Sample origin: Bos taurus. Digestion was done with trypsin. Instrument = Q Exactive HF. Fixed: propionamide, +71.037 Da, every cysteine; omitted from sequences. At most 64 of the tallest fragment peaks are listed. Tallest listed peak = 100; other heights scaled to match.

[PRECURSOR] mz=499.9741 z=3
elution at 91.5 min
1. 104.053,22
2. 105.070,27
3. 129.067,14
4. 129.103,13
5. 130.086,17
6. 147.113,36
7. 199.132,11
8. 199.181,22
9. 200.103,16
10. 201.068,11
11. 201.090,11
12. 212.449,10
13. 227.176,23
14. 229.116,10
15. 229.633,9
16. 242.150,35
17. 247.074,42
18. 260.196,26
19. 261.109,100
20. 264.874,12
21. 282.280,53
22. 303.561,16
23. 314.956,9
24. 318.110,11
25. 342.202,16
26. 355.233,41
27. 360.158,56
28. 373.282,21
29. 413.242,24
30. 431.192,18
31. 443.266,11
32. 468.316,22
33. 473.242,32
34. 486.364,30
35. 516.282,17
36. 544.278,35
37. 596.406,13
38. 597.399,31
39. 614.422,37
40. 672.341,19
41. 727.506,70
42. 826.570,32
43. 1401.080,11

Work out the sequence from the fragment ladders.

The precursor m/z of 499.9741 at charge 3+ translates to a neutral mass of 1496.900 Da.

y series, read from the C-terminus, starting from water plus a proton (19.018):
y1 147.113: +128.095 = K
y2 260.196: +113.083 = L/I
y3 373.282: +113.086 = L/I
y4 486.364: +113.082 = L/I
y5 614.422: +128.058 = Q
y6 727.506: +113.084 = L/I
y7 826.570: +99.064 = V
Step from the last y ion to MH+: 671.34 = a gap of unknown composition

We read the b series from the N-terminus, starting from a proton (1.007):
b2 247.074: +246.067 = a gap (could be D + M, in either order)
b3 360.158: +113.084 = L/I
b4 473.242: +113.084 = L/I
b5 544.278: +71.036 = A
b6 672.341: +128.063 = Q

Result: <246.067>LLAQVLQLLLK, incomplete where a mass is shown. Read L as L or I.

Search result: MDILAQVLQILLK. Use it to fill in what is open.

246.067 = MD (calculated 246.067)
Total: 1496.900 Da calculated, 1496.900 Da from the precursor.

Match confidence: 99%
Labelled peaks: 104.05 (Imm-M) | 129.10 (y1-H2O) | 130.09 (y1-NH3) | 147.11 (y1) | 199.18 (int. IL-CO) | 200.10 (int. AQ) | 227.18 (int. IL) | 229.12 (int. DI) | 242.15 (int. LQ) | 247.07 (b2) | 260.20 (y2) | 342.20 (int. DIL) | 355.23 (int. LQI) | 360.16 (b3) | 373.28 (y3) | 413.24 (int. DILA) | 468.32 (int. LQIL) | 473.24 (b4) | 486.36 (y4) | 516.28 (a5) | 544.28 (b5) | 597.40 (y5-NH3) | 614.42 (y5) | 672.34 (b6) | 727.51 (y6) | 826.57 (y7)